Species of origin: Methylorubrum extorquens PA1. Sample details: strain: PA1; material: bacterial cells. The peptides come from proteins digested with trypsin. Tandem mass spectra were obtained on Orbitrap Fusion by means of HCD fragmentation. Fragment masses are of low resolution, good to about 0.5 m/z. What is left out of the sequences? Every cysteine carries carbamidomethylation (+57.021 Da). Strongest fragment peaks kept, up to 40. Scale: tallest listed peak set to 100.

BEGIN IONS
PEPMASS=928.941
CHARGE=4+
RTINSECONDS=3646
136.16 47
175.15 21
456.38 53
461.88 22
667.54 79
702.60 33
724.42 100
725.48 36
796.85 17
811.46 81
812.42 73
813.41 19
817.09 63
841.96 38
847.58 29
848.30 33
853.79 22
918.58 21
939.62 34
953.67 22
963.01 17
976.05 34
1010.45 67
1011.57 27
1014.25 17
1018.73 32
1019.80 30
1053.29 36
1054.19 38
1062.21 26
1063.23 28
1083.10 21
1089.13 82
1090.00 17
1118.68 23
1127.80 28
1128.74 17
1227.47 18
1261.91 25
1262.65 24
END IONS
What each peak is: 136.16 -> immonium Y, 175.15 -> y1, 456.38 -> y4, 667.54 -> y6, 724.42 -> y7, 725.48 -> y7 isotope, 811.46 -> y8, 847.58 -> b22+++, 918.58 -> b15++, 939.62 -> y9 or y18++, 1010.45 -> y10, 1011.57 -> y10 isotope, 1018.73 -> b17++, 1053.29 -> b18-H2O++, 1062.21 -> b18++, 1118.68 -> b19-H2O++, 1127.80 -> b19++, 1227.47 -> b21++, 1261.91 -> b22-H2O++
Ranked matches:
  FDRVYGQQQVM(ox)AHQMSISMAQSYAQSGPNPALR (confidence 0.45)
  FDRVYGQQQVMAHQM(ox)SISMAQSYAQSGPNPALR (confidence 0.30)
  FDRVYGQQQVMAHQMSISM(ox)AQSYAQSGPNPALR (confidence 0.15)
Protein: DUF305 domain-containing protein (BK022_10350, A0A1S1P4X6)
Position in protein: 180-212
Neutral mass: 3711.735 Da